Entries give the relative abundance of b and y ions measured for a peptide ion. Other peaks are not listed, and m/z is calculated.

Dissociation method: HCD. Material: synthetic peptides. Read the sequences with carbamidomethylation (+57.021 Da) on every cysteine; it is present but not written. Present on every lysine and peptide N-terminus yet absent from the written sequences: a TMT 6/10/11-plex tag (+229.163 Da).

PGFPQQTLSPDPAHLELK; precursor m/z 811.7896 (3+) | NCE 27
376.28=21[y1] 384.24=5[b2] 434.78=32[y5^2] 489.36=20[y2] 518.82=100[y7^2] 531.31=19[b3] 618.40=29[y3] 624.86=39[y9^2]
668.38=22[y10^2] 724.92=5[y11^2] 731.49=35[y4] 756.42=6[b5] 775.44=5[y12^2] 851.94=33[b14^2] 868.55=9[y5] 908.48=10[b15^2]
952.03=9[y15^2] 973.00=10[b16^2] 985.53=9[b7] 1029.55=5[b17^2] 1036.64=10[y7] 1098.61=12[b8] 1185.65=18[b9] 1248.71=15[y9]
1397.73=22[b11]

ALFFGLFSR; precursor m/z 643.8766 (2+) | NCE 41
175.12=54[y1] 262.15=12[y2] 301.21=61[b1] 409.22=8[y3] 414.29=48[b2] 522.30=4[y4] 561.36=57[b3] 579.32=15[y5]
708.43=23[b4] 726.39=18[y6] 765.45=100[b5] 873.46=24[y7] 878.53=31[b6] 986.55=22[y8] 1025.60=4[b7]

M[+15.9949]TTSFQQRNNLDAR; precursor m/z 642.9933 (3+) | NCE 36
175.12=10[y1] 246.16=100[y2] 361.18=1[y3] 377.21=1[b1] 588.31=1[y5] 666.33=2[b4] 674.84=3[y11^2] 702.35=4[y6]
725.36=11[y12^2] 727.36=1[b10^2] 775.89=3[y13^2] 841.41=8[b12^2]

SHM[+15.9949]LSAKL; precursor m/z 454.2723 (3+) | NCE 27
132.10=1[y1] 227.63=6[b2^2] 301.15=41[b3^2] 317.20=1[b1] 357.69=16[b4^2] 401.21=10[b5^2] 436.73=2[b6^2] 454.26=100[b2]
489.36=12[y2] 560.40=15[y3] 601.30=3[b3] 647.43=26[y4] 760.51=7[y5]

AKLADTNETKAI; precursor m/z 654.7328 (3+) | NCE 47
132.10=4[y1] 301.21=34[b1] 329.74=28[b2^2] 386.28=22[b3^2] 421.80=17[b4^2] 479.31=100[b5^2] 529.83=13[b6^2] 560.40=23[y3]
586.86=24[b7^2] 651.38=19[b8^2] 658.47=23[b2] 661.44=21[y4] 701.90=4[b9^2] 771.55=8[b3] 790.49=7[y5] 842.59=4[b4]
904.53=9[y6] 957.61=20[b5] 1005.58=10[y7] 1058.66=3[b6] 1120.60=3[y8] 1172.70=3[b7] 1191.64=4[y9] 1301.75=3[b8]
1304.73=4[y10]

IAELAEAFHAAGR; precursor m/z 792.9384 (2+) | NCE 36
175.12=47[y1] 232.14=100[y2] 303.18=3[y3] 343.25=23[b1] 374.21=3[y4] 414.29=10[b2] 543.33=17[b3] 606.33=11[b9^2]
641.85=3[b10^2] 656.42=7[b4] 677.37=5[b11^2] 727.46=5[b5] 729.38=10[y7] 856.50=7[b6] 858.42=5[y8] 927.53=8[b7]
929.46=8[y9] 1042.54=7[y10] 1074.60=8[b8] 1242.62=13[y12] 1353.74=7[b11] 1410.76=4[b12]

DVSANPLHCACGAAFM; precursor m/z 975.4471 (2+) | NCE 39
150.06=2[y1] 297.13=3[y2] 345.20=24[b1] 444.27=14[b2] 531.30=22[b3] 532.29=23[b8^2] 602.33=32[b4] 612.31=16[b9^2]
647.82=7[b10^2] 716.38=100[b5] 727.84=4[b11^2] 756.35=7[b12^2] 791.87=3[b13^2] 813.43=19[b6] 827.39=1[b14^2] 926.51=39[b7]
1024.38=1[y9] 1063.57=2[b8]

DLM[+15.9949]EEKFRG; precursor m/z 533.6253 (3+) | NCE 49
232.14=9[y2] 345.20=100[b1] 368.74=15[y4^2] 379.21=11[y3] 433.26=8[y5^2] 458.28=46[b2] 497.78=6[y6^2] 605.32=3[b3]
865.51=2[y5]

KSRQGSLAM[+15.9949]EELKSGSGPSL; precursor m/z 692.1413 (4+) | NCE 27
132.10=5[y1] 219.13=5[y2] 316.19=38[y3] 373.21=23[y4] 460.24=8[y5] 478.61=8[b9^3] 517.26=10[y6] 521.63=10[b10^3]
537.82=3[y9^2] 564.64=41[b11^3] 602.34=23[y10^2] 604.29=23[y7] 643.90=3[b8^2] 717.42=5[b9^2] 721.42=100[b13^3] 750.43=36[b14^3]
769.44=36[b15^3] 781.94=5[b10^2] 798.45=77[b16^3] 817.46=85[b17^3] 846.46=13[b11^2] 878.82=21[b19^3] 903.00=3[b12^2] 961.55=10[y8]
1074.64=5[y9]

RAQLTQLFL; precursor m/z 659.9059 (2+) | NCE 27
132.10=1[y1] 279.17=22[y2] 349.73=1[b4^2] 386.27=2[b1] 392.25=2[y3] 400.25=2[b5^2] 457.31=1[b2] 464.28=29[b6^2]
520.31=2[y4] 520.82=82[b7^2] 585.37=2[b3] 594.36=100[b8^2] 698.45=3[b4] 799.50=3[b5] 927.56=7[b6] 1040.64=10[b7]

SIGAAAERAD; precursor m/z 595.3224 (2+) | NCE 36
134.04=3[y1] 205.08=13[y2] 317.20=39[b1] 361.18=30[y3] 430.29=19[b2] 487.31=14[b3] 490.23=2[y4] 493.29=100[b8^2]
528.80=41[b9^2] 558.34=30[b4] 561.26=5[y5] 629.38=51[b5] 632.30=7[y6] 700.42=40[b6] 703.34=5[y7] 760.36=37[y8]
829.46=29[b7] 873.44=21[y9]

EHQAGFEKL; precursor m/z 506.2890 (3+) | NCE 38
132.10=1[y1] 248.64=15[b2^2] 312.67=87[b3^2] 348.19=25[b4^2] 359.21=35[b1] 376.70=36[b5^2] 450.23=2[b6^2] 489.36=42[y2]
496.27=100[b2] 514.75=3[b7^2] 618.40=32[y3] 624.33=10[b3] 695.37=4[b4] 752.39=8[b5] 765.47=13[y4] 822.49=34[y5]
893.53=16[y6]

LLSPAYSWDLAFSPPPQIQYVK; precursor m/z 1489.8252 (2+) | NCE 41
343.25=100[b1] 376.28=49[y1] 456.34=78[b2] 475.34=23[y2] 543.37=83[b3] 638.41=26[y3] 711.46=40[b5] 766.47=20[y4]
874.52=31[b6] 879.55=13[y5] 961.56=18[b7] 1104.66=17[y7] 1201.71=19[y8] 1262.66=31[b9] 1298.77=14[y9] 1375.75=8[b10]
1446.78=7[b11]

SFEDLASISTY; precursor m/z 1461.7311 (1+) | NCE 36
317.20=10[b1] 464.27=7[b2] 593.31=11[b3] 708.34=100[b4] 821.42=30[b5] 892.46=26[b6] 979.49=17[b7] 1092.58=1[b8]
1179.61=2[b9]